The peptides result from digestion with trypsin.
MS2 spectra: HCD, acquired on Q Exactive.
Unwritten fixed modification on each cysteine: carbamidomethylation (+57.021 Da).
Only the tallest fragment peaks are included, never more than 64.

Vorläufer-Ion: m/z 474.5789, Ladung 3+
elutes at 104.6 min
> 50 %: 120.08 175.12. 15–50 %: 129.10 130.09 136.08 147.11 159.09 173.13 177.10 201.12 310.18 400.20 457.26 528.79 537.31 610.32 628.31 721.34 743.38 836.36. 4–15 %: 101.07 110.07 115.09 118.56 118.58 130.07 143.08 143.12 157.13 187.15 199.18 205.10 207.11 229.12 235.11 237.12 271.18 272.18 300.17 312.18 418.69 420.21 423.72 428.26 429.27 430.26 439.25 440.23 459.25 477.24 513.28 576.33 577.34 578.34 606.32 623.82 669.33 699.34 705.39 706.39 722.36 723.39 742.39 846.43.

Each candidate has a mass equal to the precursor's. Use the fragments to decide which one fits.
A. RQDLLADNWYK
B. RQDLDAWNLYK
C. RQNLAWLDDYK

(B)
Per candidate, the matched b and y ions number 4 for A, 8 for B and 2 for C.

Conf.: 99%
Assignments: 147.11 y1 | 310.18 y2 | 537.31 y4 | 723.39 y5 | 400.20 b3 | 513.28 b4 | 628.31 b5 | 699.34 b6 | 129.10 y1-H2O | 130.09 y1-NH3 | 101.07 imm Q | 136.08 imm Y | 159.09 imm W